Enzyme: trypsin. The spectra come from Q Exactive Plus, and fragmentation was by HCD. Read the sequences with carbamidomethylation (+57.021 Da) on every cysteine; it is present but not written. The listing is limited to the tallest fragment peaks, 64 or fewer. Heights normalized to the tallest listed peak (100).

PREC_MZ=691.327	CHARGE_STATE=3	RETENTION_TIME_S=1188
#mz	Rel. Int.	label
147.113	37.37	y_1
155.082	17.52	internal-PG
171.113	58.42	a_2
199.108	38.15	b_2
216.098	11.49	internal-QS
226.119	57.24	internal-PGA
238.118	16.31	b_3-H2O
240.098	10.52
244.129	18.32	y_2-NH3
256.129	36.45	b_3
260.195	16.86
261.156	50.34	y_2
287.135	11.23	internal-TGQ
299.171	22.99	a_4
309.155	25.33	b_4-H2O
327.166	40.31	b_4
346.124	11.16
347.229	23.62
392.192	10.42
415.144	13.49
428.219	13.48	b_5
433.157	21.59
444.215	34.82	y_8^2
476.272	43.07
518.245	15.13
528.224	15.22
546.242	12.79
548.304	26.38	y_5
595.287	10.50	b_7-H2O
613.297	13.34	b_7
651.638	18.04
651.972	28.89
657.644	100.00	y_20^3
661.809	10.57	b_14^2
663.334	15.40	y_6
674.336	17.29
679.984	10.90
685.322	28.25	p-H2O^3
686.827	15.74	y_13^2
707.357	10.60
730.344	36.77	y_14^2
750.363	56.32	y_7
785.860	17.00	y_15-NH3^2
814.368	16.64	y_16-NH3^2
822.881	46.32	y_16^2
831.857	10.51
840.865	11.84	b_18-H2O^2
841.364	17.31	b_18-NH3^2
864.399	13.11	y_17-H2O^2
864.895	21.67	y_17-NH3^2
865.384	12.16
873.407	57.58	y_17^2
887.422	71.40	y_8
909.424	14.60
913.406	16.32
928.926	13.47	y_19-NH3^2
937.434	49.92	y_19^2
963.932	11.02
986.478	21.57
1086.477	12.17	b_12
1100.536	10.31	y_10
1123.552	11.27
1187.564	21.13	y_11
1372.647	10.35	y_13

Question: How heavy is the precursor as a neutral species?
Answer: The value is 2070.959 Da, the product of (m/z − 1.00728) and 3.

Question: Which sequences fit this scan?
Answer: TPGATGQSGQSNVHSDSSLNK
Estimated confidence: 99%